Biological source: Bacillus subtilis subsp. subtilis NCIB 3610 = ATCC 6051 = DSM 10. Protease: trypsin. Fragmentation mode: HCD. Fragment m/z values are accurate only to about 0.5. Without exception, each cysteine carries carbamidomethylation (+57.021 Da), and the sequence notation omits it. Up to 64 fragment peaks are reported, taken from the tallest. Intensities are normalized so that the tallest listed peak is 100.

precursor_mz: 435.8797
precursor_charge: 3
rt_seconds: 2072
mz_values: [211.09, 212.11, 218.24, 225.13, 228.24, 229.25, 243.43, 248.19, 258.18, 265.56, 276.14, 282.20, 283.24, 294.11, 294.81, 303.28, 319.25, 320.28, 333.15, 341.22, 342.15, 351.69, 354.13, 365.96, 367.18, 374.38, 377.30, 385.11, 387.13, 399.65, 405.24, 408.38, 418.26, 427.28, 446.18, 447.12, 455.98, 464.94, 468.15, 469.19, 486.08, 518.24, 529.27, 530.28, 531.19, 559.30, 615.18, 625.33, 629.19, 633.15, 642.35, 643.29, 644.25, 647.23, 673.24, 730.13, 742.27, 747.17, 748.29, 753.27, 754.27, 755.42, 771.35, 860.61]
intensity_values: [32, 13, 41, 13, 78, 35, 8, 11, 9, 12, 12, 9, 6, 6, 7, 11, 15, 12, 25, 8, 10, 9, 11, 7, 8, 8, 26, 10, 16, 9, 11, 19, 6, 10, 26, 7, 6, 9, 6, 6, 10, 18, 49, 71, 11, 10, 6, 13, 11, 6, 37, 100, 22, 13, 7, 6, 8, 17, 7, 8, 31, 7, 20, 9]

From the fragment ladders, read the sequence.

A neutral mass of 1304.617 Da follows from the precursor at m/z 435.8797 with charge 3+.

For the y series, read from the C-terminus and start from water plus a proton (19.018):
y2 218.24: +199.22 = a gap that may be A + K/Q (this step gives no order)
y3 333.15: +114.91 = D
y4 446.18: +113.03 = L/I
y5 559.30: +113.12 = L/I
y6 673.24: +113.94 = N
Remainder from the last y ion to MH+: 632.38 = unidentified residues

b ions in order from the N-terminus, measured from a proton (1.007):
b2 248.19: +247.18 = a gap that may be C(+57.02) + S (this step gives no order)
b3 385.11: +136.92 = H
b4 486.08: +100.97 = T
b5 633.15: +147.07 = F
b6 747.17: +114.02 = N

Reading, N- to C-terminus: [gap 247.18]HTFNLLD[gap 199.22] (unresolved stretches are given as masses). I and L are not distinguished.

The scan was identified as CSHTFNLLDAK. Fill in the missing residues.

C(+57.02)S weighs 247.063, for the gap of 247.18.
AK weighs 199.132, for the gap of 199.22.
Calculated mass 1304.618 Da; observed 1304.617 Da.

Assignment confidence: 99%
What each peak is: 218.24 = y2; 248.19 = b2; 333.15 = y3; 374.38 = b6 2+; 385.11 = b3; 446.18 = y4; 447.12 = y4 isotope; 468.15 = b4-H2O; 486.08 = b4; 530.28 = y9 2+; 559.30 = y5; 615.18 = b5-H2O; 633.15 = b5; 673.24 = y6; 730.13 = b6-NH3; 747.17 = b6; 748.29 = b6 isotope